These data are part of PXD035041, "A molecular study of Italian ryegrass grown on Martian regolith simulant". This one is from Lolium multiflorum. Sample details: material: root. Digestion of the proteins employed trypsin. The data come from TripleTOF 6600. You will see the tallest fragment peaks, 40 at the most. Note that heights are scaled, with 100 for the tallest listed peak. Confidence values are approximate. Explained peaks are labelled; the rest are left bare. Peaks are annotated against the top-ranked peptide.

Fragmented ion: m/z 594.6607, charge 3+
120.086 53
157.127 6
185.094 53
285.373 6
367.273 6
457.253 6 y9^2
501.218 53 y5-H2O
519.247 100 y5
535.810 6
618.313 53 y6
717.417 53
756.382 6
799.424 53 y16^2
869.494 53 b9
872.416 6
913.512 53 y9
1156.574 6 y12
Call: IAVITQGADPVVVAEDGK
Match confidence: good
Mods: none
Calculated mass: 1780.9571 Da
Error: +1.8 ppm
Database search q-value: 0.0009
Taxon: Lolium multiflorum
Measured neutral mass: 1780.960 Da
Stretches of unproven order: I1-A2, V3-Q6, G7-D9, P10-V12, A14-K18